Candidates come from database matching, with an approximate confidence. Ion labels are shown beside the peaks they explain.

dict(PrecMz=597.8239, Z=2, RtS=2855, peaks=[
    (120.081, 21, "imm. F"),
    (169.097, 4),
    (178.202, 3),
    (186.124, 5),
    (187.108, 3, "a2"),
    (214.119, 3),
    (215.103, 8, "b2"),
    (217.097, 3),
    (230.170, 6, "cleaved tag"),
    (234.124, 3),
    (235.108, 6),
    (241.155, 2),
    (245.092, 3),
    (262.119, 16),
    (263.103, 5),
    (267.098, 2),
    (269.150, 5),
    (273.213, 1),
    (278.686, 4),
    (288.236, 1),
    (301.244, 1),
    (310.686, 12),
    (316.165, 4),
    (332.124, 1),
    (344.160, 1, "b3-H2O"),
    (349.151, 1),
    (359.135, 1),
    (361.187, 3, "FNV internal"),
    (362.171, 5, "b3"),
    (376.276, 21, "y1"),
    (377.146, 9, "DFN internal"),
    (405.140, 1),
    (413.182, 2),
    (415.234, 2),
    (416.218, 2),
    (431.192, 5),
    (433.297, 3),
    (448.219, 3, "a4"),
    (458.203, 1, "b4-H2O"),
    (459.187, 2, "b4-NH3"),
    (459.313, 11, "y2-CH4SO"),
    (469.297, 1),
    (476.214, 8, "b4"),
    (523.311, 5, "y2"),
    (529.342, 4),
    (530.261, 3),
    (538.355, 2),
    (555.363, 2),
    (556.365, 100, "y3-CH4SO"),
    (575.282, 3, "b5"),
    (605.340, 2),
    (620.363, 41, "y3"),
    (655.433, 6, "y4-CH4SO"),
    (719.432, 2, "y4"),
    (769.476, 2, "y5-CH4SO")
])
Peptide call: VDFNVPM(ox)K(tmt) (99%)
Modified residues: oxidation on M7 and a TMT 6/10/11-plex tag on K8; Mass error: +1.3 ppm; Cleavages seen: 6 of 7; Measured neutral mass: 1193.633 Da; Order taken from the database: V1-D2

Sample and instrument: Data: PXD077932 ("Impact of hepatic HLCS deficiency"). Sample from Mus musculus. Experimental condition: run type: fraction series; material: liver; genotype: Hlcs floxed; time: 24 h fasted; tmt mix: eGFP-injected control and iCre-injected Hlcs liver knockout; fraction: 15. Protease: trypsin. These are HCD spectra acquired on Orbitrap Fusion Lumos.